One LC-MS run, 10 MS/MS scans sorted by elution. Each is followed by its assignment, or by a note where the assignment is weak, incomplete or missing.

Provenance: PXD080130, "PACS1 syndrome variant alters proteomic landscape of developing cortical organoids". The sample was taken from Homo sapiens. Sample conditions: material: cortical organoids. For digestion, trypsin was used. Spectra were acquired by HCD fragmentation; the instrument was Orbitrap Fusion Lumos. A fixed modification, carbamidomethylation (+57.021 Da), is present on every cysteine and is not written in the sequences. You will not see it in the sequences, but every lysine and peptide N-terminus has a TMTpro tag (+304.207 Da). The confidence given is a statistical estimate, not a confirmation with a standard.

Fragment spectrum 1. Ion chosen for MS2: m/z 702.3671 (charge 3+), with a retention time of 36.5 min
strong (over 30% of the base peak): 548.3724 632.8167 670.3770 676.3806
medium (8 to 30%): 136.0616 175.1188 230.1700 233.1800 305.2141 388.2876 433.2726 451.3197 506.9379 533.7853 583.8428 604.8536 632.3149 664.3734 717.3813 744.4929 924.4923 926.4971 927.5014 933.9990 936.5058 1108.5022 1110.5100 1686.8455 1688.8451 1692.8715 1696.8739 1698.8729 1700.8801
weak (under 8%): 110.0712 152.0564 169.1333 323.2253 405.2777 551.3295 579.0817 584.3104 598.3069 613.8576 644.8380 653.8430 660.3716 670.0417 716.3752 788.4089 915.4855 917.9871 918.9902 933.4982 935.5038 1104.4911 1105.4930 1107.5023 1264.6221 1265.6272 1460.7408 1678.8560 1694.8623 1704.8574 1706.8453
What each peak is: {"451.3197": "y1 +K", "548.3724": "y2 +P", "744.4929": "y4 +PV", "433.2726": "b1 +Q", "717.3813": "b4-H2O", "632.3149": "b9-H3PO4^2", "405.2777": "a1", "305.2141": "cleaved tag"}
Ranked matches:
#1 QQSSSSRES[Phospho]PVPK: very low, 35%
#2 QQS[Phospho]SSSRESPVPK: very low, 25%
#3 QQSS[Phospho]SSRESPVPK: very low, 15%
#4 QQSSSS[Phospho]RESPVPK: very low, 5%
#5 none of these: very low, 20%
Positional isomers that this scan does not fully resolve.
Source protein: Ras GTPase-activating protein nGAP (RASAL2, Q9UJF2); Protein positions: 920-932; Organism: Homo sapiens

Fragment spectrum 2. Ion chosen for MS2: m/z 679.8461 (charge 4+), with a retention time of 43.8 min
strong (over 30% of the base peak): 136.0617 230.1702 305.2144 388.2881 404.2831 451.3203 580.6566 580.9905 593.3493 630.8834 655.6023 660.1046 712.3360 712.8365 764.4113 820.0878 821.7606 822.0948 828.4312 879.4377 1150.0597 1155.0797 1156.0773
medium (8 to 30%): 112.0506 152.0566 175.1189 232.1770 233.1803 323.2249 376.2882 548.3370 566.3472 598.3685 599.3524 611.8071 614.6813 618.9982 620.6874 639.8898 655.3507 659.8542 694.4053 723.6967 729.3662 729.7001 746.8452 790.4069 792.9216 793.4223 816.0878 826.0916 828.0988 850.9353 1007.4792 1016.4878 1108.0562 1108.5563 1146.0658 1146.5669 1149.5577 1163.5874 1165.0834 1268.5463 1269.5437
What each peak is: {"451.3203": "y1 +K", "566.3472": "y2 +D", "694.4053": "y3 +Q", "404.2831": "b1 +V", "548.3370": "b3 +SG", "764.4113": "b5 +TD", "879.4377": "b6 +D", "712.3360": "b11^2", "598.3685": "y5-H3PO4^2", "1108.0562": "y15-H3PO4^2", "746.8452": "b12-H3PO4^2", "376.2882": "a1", "655.3507": "prec-H3PO4^4", "305.2144": "cleaved tag", "712.8365": "b11^2 M+1", "1108.5563": "y15-H3PO4^2 M+1"}
Ranked matches:
#1 VSGTDDGERSDS[Phospho]KQDK: high, 98%
Source protein: Somatostatin receptor type 2 (SSTR2, P30874); Protein positions: 332-347; Organism: Homo sapiens

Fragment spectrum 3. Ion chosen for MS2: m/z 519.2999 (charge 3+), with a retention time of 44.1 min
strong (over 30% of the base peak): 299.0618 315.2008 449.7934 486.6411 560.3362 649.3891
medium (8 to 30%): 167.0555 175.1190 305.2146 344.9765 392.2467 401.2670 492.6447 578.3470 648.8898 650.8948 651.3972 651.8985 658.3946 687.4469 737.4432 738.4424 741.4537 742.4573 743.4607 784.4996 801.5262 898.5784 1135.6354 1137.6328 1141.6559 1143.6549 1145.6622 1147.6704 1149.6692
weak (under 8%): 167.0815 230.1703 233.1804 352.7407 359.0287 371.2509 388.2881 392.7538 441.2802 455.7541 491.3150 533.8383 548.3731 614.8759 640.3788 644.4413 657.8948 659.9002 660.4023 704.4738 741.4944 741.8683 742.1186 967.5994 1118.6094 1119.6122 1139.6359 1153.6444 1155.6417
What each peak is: {"175.1190": "y1 +R", "704.4738": "y3 +PK", "352.7407": "y3^2", "801.5262": "y4 +P", "401.2670": "y4^2", "898.5784": "y5 +P", "449.7934": "y5^2", "392.2467": "b1 +S", "491.3150": "b2 +V", "687.4469": "y3-NH3", "784.4996": "y4-NH3", "392.7538": "y4-NH3^2", "441.2802": "y5-NH3^2", "967.5994": "y6-H3PO4", "533.8383": "y7-H3PO4^2", "560.3362": "b3-H3PO4", "486.6411": "prec-H3PO4^3", "305.2146": "cleaved tag"}
Ranked matches:
#1 SVS[Phospho]PPPKR: high, 99%
Source protein: Serine/arginine-rich splicing factor 6 (SRSF6, Q13247); Protein positions: 314-321; Organism: Homo sapiens

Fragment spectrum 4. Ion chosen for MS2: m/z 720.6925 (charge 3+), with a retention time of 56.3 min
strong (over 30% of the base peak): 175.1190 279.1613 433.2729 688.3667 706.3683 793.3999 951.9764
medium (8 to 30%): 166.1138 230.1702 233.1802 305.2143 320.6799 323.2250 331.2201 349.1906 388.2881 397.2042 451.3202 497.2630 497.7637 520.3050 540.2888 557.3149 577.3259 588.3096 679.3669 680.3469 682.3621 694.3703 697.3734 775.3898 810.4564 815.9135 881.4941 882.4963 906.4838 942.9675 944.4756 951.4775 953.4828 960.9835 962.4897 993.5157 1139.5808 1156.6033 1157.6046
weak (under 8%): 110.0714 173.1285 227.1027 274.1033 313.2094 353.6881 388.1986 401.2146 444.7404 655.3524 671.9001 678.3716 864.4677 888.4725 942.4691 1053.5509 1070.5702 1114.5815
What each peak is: {"175.1190": "y1 +R", "331.2201": "y2 +R", "166.1138": "y2^2", "557.3149": "y4 +PE", "279.1613": "y4^2", "433.2729": "b1 +Q", "520.3050": "b2 +S", "577.3259": "b3 +G", "706.3683": "b4 +E", "793.3999": "b5 +S", "906.4838": "b6 +L", "993.5157": "b7 +S", "313.2094": "y2-H2O", "540.2888": "y4-NH3", "320.6799": "y5-H3PO4^2", "697.3734": "y6-H3PO4", "349.1906": "y6-H3PO4^2", "810.4564": "y7-H3PO4", "881.4941": "y8-H3PO4", "1156.6033": "y11-H3PO4", "775.3898": "b5-H2O", "888.4725": "b6-H2O", "678.3716": "a4", "227.1027": "internal PE", "274.1033": "internal SGE", "305.2143": "cleaved tag", "1157.6046": "y11-H3PO4 M+1"}
Ranked matches:
#1 QSGESLSSTALGT[Phospho]PERR: high, 99%
Source protein: Transcription factor SOX-5 (SOX5, P35711); Protein positions: 119-135; Organism: Homo sapiens

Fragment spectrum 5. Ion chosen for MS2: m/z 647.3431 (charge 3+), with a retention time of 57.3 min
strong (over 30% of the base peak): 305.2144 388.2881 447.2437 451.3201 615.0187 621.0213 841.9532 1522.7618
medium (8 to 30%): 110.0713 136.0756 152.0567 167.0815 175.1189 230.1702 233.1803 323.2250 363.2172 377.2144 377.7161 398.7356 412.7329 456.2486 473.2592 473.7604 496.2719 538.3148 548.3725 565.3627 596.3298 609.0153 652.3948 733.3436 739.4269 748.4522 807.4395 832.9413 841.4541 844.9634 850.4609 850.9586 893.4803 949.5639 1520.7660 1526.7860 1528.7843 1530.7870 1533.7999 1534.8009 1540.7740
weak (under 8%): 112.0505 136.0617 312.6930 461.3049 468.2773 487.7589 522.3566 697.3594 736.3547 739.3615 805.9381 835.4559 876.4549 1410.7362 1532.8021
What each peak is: {"451.3201": "y1 +K", "565.3627": "y2 +N", "652.3948": "y3 +S", "739.4269": "y4 +S", "949.5639": "y6 +PL", "468.2773": "b1 +Y", "312.6930": "b2^2 +R", "377.2144": "b3^2 +E", "412.7329": "b4^2 +A", "807.4395": "b4-NH3", "893.4803": "b5-H3PO4", "447.2437": "b5-H3PO4^2", "736.3547": "b10-H2O^2", "136.0756": "imm Y", "305.2144": "cleaved tag"}
Ranked matches:
#1 YREAS[Phospho]PLSSNK: high, 99%
Source protein: Zinc finger protein 711 (ZNF711, Q9Y462); Protein positions: 455-465; Organism: Homo sapiens

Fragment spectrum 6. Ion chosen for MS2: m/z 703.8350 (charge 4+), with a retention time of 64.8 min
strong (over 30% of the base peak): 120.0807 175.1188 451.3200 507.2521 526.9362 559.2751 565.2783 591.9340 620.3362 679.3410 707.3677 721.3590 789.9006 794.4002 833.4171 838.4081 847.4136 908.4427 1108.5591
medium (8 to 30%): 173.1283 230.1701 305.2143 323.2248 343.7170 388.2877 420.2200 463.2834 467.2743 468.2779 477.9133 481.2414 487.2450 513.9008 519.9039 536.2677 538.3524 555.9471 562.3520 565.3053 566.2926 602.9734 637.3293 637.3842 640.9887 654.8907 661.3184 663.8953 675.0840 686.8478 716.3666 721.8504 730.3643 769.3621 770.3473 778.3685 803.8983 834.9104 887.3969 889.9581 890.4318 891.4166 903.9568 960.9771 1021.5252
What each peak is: {"175.1188": "y1 +R", "420.2200": "y4 +SSA", "507.2521": "y5 +S", "620.3362": "y6 +I", "707.3677": "y7 +S", "794.4002": "y8 +S", "908.4427": "y9 +N", "1021.5252": "y10 +L", "1108.5591": "y11 +S", "519.9039": "b11^3", "769.3621": "b18^3", "890.4318": "y9-H2O", "891.4166": "y9-NH3", "343.7170": "b4-H3PO4^2", "565.3053": "b8-H3PO4^2", "686.8478": "b10-H3PO4^2", "730.3643": "b11-H3PO4^2", "770.3473": "b11-H2O^2", "803.8983": "b12-H3PO4^2", "847.4136": "b13-H3PO4^2", "887.3969": "b13-H2O^2", "903.9568": "b14-H3PO4^2", "960.9771": "b15-H3PO4^2", "679.3410": "prec-H3PO4^4", "120.0807": "imm F", "305.2143": "cleaved tag"}
Ranked matches:
#1 RGVS[Phospho]GDRDENSFSLNSSISSSAR: high, 99%
Source protein: Microtubule-associated protein 2 (MAP2, P11137); Protein positions: 1552-1574; Organism: Homo sapiens

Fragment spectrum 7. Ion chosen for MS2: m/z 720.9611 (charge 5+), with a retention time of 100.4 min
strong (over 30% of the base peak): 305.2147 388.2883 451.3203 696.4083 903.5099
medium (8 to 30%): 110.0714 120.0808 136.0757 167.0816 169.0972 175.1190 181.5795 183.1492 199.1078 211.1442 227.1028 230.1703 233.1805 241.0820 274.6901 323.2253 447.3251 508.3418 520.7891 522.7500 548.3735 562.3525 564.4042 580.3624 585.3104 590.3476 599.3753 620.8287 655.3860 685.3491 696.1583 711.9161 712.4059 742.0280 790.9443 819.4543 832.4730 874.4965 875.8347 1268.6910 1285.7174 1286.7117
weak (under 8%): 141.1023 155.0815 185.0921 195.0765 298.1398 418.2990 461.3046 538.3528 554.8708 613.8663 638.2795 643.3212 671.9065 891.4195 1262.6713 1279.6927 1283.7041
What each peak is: {"451.3203": "y1 +K", "564.4042": "y2 +L", "522.7500": "b7^2", "643.3212": "b10^2 +IAG", "110.0714": "imm H", "305.2147": "cleaved tag"}
Ranked matches:
#1 SHVEDGDIAGAPASS[Phospho]PEAPPAEQDPVQLK: low, 45%
#2 SHVEDGDIAGAPAS[Phospho]SPEAPPAEQDPVQLK: very low, 10%
#3 none of these: low, 45%
Positional isomers that this scan does not fully resolve.

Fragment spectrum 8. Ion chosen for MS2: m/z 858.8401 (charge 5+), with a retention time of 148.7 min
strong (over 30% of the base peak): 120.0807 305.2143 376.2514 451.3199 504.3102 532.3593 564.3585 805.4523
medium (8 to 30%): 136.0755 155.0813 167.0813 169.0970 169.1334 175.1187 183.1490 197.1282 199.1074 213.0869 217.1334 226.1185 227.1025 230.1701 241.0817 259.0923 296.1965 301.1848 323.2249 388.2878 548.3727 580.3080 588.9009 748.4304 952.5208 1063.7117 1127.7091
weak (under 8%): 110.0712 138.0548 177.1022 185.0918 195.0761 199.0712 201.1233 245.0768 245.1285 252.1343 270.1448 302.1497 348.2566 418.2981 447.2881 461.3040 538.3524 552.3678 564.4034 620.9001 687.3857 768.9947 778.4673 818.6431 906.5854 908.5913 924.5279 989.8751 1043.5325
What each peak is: {"451.3199": "y1 +K", "1127.7091": "y4 +PM[Oxidation]K", "564.3585": "y4^2", "620.9001": "y5^2 +I", "447.2881": "y6^3 +V", "376.2514": "b1 +A", "504.3102": "b2 +Q", "748.4304": "b4 +PF", "805.4523": "b5 +G", "952.5208": "b6 +F", "1063.7117": "y4-CH4SO", "532.3593": "y4-CH4SO^2", "588.9009": "y5-CH4SO^2", "348.2566": "a1", "924.5279": "a6", "169.0970": "internal PA", "169.1334": "internal PV-CO", "197.1282": "internal PV", "217.1334": "internal PF-CO", "226.1185": "internal QP", "241.0817": "internal EE-H2O", "245.1285": "internal PF", "259.0923": "internal EE", "296.1965": "internal PVV", "302.1497": "internal PFG", "120.0807": "imm F", "305.2143": "cleaved tag"}
Ranked matches:
#1 AQPFGFIDS[Phospho]DTDAEEERIPAT[Phospho]PVVIPM[Oxidation]KK: low, 45%
#2 AQPFGFIDSDT[Phospho]DAEEERIPAT[Phospho]PVVIPM[Oxidation]KK: very low, 25%
#3 AQPFGFIDS[Phospho]DT[Phospho]DAEEERIPATPVVIPM[Oxidation]KK: very low, 20%
Positional isomers that this scan does not fully resolve.
Source protein: Mediator of DNA damage checkpoint protein 1 (MDC1, Q14676); Protein positions: 321-349; Organism: Homo sapiens

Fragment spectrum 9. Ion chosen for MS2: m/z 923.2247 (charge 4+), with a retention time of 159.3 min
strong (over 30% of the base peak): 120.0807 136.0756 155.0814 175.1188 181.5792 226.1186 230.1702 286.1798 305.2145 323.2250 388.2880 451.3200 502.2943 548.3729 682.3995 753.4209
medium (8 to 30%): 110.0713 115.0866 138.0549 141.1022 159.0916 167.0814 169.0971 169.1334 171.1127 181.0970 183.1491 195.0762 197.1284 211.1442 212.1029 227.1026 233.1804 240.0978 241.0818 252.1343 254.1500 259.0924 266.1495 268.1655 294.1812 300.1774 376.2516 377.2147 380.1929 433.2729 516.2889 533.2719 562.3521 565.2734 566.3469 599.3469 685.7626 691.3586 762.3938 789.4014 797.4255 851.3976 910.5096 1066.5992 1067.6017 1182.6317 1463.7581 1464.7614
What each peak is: {"175.1188": "y1 +R", "682.3995": "y6", "797.4255": "y7 +D", "910.5096": "y8 +I", "1066.5992": "y10 +GV", "1463.7581": "y14", "376.2516": "b1 +A", "433.2729": "b2 +G", "851.3976": "b6", "502.2943": "b3-H3PO4", "599.3469": "b4-H3PO4", "753.4209": "b6-H3PO4", "226.1186": "internal PGA", "252.1343": "internal PPG", "254.1500": "internal PGV", "380.1929": "internal PPGAG", "110.0713": "imm H", "120.0807": "imm F", "305.2145": "cleaved tag", "1067.6017": "y10 M+1"}
Ranked matches:
#1 AGS[Phospho]PPGPPGAGGQLGFPGVLQGPQDGVIDLTVGHR: fairly high, 90%
Source protein: Sine oculis-binding protein homolog (SOBP, A7XYQ1); Protein positions: 627-661; Organism: Homo sapiens

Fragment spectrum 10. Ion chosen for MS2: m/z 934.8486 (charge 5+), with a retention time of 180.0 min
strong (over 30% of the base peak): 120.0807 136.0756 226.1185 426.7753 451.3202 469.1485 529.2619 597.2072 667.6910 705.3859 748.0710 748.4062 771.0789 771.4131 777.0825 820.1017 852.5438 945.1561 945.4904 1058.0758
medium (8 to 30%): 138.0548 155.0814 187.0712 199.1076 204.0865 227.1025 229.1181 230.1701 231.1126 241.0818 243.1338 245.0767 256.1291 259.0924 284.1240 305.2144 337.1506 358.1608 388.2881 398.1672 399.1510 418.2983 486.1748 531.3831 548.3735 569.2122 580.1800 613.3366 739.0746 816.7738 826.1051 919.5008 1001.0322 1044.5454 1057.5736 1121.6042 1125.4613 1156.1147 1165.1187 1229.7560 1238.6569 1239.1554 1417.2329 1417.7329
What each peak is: {"529.2619": "y5", "1125.4613": "y9", "852.5438": "b2 +KD", "426.7753": "b2^2", "919.5008": "b10^2", "613.3366": "b10^3", "1001.0322": "b11^2 +Y", "667.6910": "b11^3", "1057.5736": "b12^2 +L", "705.3859": "b12^3", "1121.6042": "b13^2 +Q", "748.0710": "b13^3", "1165.1187": "b14^2 +S", "777.0825": "b14^3", "1238.6569": "b15^2 +F", "826.1051": "b15^3", "1417.2329": "b18^2 +LED", "945.1561": "b18^3", "229.1181": "y2-NH3", "358.1608": "y3-NH3", "1156.1147": "b14-H2O^2", "155.0814": "internal PG", "187.0712": "internal GE", "199.1076": "internal PT", "226.1185": "internal PQ", "227.1025": "internal PE", "241.0818": "internal EE-H2O", "243.1338": "internal LE", "245.0767": "internal ED", "259.0924": "internal EE", "284.1240": "internal PGE", "398.1672": "internal PGEN", "469.1485": "internal PQY[Phospho]", "597.2072": "internal PQY[Phospho]Q", "120.0807": "imm F", "136.0756": "imm Y", "305.2144": "cleaved tag", "748.4062": "b13^3 M+1", "945.4904": "b18^3 M+1", "1058.0758": "b12^2 M+1", "1239.1554": "b15^2 M+1", "1417.7329": "b18^2 M+1"}
Ranked matches:
#1 KDPEERPTFEYLQSFLEDYFTATEPQY[Phospho]QPGENL: medium, 80%
#2 KDPEERPTFEYLQSFLEDY[Phospho]FTATEPQYQPGENL: very low, 5%
#3 none of these: very low, 15%
Positional isomers that this scan does not fully resolve.
Source protein: Tyrosine-protein kinase Fyn (FYN, P06241); Protein positions: 505-537; Organism: Homo sapiens